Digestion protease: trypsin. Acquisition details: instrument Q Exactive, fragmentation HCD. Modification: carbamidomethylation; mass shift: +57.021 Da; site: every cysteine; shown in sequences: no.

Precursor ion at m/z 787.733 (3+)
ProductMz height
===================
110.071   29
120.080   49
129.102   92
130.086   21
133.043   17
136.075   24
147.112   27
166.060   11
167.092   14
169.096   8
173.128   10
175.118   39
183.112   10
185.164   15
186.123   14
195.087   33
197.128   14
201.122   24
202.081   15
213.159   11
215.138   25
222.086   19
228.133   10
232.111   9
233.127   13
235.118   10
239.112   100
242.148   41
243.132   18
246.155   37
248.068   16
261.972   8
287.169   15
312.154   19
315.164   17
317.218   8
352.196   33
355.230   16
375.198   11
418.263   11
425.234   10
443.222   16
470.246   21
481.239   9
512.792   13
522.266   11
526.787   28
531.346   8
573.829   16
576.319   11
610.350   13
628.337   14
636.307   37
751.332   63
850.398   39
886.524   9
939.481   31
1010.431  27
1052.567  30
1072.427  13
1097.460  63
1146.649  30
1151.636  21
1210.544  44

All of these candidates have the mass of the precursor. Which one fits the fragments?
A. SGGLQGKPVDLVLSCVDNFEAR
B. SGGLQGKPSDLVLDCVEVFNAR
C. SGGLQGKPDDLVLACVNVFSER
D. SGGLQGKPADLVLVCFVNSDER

Answer: A

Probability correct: 99%
Interpreted peaks:
120.08  Imm-F
133.04  Imm-C(cam)
173.13  LS-CO internal
175.12  y1
183.11  LS-H2O internal
185.16  LV-CO internal
186.12  GK internal
197.13  PV internal
201.12  LS internal
202.08  b3
213.16  LV internal
228.13  GGL internal
242.15  LQ internal
246.16  y2
248.07  SC internal
287.17  a4
312.15  PVD internal
315.16  b4
375.20  y3
425.23  PVDL internal
443.22  b5
470.25  b10²⁺
522.27  y4
526.79  b11²⁺
576.32  b12²⁺
628.34  b7
636.31  y5
751.33  y6
850.40  y7
939.48  b10
1010.43  y8
1052.57  b11
1097.46  y9
1151.64  b12
1210.54  y10